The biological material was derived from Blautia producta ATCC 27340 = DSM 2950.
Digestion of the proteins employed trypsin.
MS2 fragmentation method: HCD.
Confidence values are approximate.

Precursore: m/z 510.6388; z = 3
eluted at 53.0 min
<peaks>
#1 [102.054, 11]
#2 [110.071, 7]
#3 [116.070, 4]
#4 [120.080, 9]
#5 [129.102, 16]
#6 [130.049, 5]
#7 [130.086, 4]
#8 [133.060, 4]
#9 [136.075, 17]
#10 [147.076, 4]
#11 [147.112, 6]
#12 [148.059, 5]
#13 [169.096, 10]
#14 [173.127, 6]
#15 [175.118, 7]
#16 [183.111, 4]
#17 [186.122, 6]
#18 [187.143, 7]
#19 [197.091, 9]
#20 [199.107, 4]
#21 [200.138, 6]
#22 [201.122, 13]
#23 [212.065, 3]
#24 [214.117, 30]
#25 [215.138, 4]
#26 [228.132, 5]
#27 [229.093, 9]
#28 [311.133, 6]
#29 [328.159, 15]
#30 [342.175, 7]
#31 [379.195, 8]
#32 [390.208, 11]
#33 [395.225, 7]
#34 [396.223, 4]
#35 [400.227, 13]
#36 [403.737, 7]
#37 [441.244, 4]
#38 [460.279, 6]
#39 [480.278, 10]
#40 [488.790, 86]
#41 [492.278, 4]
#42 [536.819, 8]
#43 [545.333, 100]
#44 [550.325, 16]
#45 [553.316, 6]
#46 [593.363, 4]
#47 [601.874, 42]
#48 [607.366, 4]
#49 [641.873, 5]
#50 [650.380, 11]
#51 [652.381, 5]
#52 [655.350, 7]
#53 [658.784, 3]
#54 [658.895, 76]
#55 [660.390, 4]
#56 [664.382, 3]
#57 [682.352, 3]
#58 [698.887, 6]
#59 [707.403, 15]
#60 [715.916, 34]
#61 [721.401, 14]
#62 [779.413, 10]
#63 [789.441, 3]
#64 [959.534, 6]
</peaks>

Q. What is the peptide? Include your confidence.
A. VNNLIGLHLRPAGR
Chance of being right: 0.99

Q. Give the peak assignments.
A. 175.118 [y1] | 400.227 [y4] | 403.737 [y7^2+] | 460.279 [y8^2+] | 488.790 [y9^2+] | 545.333 [y10^2+] | 601.874 [y11^2+] | 658.895 [y12^2+] | 715.916 [y13^2+] | 214.117 [b2] | 328.159 [b3] | 441.244 [b4] | 652.381 [y6-NH3] | 789.441 [y7-NH3] | 395.225 [y7-NH3^2+] | 480.278 [y9-NH3^2+] | 536.819 [y10-NH3^2+] | 593.363 [y11-NH3^2+] | 650.380 [y12-NH3^2+] | 197.091 [b2-NH3] | 311.133 [b3-NH3] | 707.403 [b7-NH3] | 186.122 [a2] | 169.096 [internal PA] | 200.138 [internal NL-CO] | 228.132 [internal NL] | 229.093 [internal NN] | 342.175 [internal NNL] | 110.071 [Imm-H]

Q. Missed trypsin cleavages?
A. Count: 0.

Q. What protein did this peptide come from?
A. HPr family phosphocarrier protein (GXM18_26135, A0ABX6JIY6), residues 8 to 21.

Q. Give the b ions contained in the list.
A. b2, b3 and b4.